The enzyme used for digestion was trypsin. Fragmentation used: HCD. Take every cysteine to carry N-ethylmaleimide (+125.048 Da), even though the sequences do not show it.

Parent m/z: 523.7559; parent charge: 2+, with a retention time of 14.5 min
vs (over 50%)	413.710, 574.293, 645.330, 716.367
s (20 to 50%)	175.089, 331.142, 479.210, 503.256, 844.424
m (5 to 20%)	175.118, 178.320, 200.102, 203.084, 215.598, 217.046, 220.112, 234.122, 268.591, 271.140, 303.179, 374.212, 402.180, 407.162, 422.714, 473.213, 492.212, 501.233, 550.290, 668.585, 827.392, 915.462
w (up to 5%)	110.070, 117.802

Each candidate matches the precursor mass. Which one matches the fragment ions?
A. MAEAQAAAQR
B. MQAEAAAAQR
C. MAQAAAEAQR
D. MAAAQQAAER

(C)
The b and y ions that match come to 7 for A, 6 for B, 14 for C and 7 for D.

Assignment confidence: 0.99
Peaks accounted for: y7 = 716.37, y8-H2O++ = 413.71, y6 = 645.33, y5 = 574.29, y8 = 844.42, b3 = 331.14, a2 = 175.09, y4 = 503.26, b2 = 203.08, y8++ = 422.71, int. AQ = 200.10, y3 = 374.21, y9 = 915.46, y8-NH3 = 827.39, b4 = 402.18, b5 = 473.21, y1 = 175.12, int. AQA = 271.14, y2 = 303.18